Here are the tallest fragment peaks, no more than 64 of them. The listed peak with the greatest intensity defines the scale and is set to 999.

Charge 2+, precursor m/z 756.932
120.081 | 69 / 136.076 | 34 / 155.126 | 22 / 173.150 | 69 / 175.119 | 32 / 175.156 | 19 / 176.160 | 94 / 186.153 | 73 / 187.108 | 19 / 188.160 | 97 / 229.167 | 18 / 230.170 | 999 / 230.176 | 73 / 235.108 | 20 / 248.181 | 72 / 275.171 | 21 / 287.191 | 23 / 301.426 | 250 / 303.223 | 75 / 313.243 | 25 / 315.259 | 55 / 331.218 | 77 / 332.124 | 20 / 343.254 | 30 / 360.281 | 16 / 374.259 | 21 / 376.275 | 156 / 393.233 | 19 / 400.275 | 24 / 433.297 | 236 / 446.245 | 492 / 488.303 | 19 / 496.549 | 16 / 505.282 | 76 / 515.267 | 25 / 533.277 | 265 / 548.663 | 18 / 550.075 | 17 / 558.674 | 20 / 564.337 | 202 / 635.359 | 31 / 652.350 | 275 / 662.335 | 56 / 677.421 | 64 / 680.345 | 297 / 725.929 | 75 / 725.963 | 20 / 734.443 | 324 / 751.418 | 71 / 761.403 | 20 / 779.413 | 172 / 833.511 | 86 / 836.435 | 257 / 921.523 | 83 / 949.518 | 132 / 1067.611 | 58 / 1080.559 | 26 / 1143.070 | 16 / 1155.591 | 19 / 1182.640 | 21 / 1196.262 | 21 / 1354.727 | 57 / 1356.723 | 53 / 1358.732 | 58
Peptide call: (tmt)-TDSFVGLMGK(tmt)
Conf.: 0.99
Molecular formula: C62[13C]8H115N13[15N]2O19S | Share of listed intensity explained: 75% | Cleavages seen: 9 of 9 | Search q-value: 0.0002 | Protein's organism: Mus musculus | Neutral mass: 1511.849 Da
Identified fragments:
120.081 | 69 <imm. F> / 136.076 | 34 <n/a> / 155.126 | 22 <n/a> / 173.150 | 69 <n/a> / 175.119 | 32 <n/a> / 175.156 | 19 <n/a> / 176.160 | 94 <n/a> / 186.153 | 73 <n/a> / 187.108 | 19 <n/a> / 188.160 | 97 <n/a> / 229.167 | 18 <n/a> / 230.170 | 999 <cleaved tag> / 230.176 | 73 <n/a> / 235.108 | 20 <internal-SF> / 248.181 | 72 <n/a> / 275.171 | 21 <n/a> / 287.191 | 23 <n/a> / 301.426 | 250 <n/a> / 303.223 | 75 <a1> / 313.243 | 25 <n/a> / 315.259 | 55 <n/a> / 331.218 | 77 <b1> / 332.124 | 20 <n/a> / 343.254 | 30 <n/a> / 360.281 | 16 <n/a> / 374.259 | 21 <n/a> / 376.275 | 156 <y1> / 393.233 | 19 <n/a> / 400.275 | 24 <n/a> / 433.297 | 236 <y2> / 446.245 | 492 <b2> / 488.303 | 19 <n/a> / 496.549 | 16 <n/a> / 505.282 | 76 <a3> / 515.267 | 25 <b3-H2O> / 533.277 | 265 <b3> / 548.663 | 18 <n/a> / 550.075 | 17 <n/a> / 558.674 | 20 <n/a> / 564.337 | 202 <y3> / 635.359 | 31 <n/a> / 652.350 | 275 <a4> / 662.335 | 56 <b4-H2O> / 677.421 | 64 <y4> / 680.345 | 297 <b4> / 725.929 | 75 <n/a> / 725.963 | 20 <n/a> / 734.443 | 324 <y5> / 751.418 | 71 <a5> / 761.403 | 20 <b5-H2O> / 779.413 | 172 <b5> / 833.511 | 86 <y6> / 836.435 | 257 <b6> / 921.523 | 83 <a7> / 949.518 | 132 <b7> / 1067.611 | 58 <y8> / 1080.559 | 26 <b8> / 1143.070 | 16 <n/a> / 1155.591 | 19 <n/a> / 1182.640 | 21 <y9> / 1196.262 | 21 <n/a> / 1354.727 | 57 <n/a> / 1356.723 | 53 <n/a> / 1358.732 | 58 <n/a>

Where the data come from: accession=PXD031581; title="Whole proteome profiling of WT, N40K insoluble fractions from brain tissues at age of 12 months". Source species: Mus musculus. Experimental condition: run type: fraction series; material: hippocampus; time: 12 months of age; extract: RIPA-insoluble fraction (8 M urea, 2% SDS); tmt mix: wild type and N40K transgenic; fraction: 25. Peptides were generated by digestion with trypsin. The peptide ions were fragmented by HCD; the mass spectrometer was Q Exactive HF.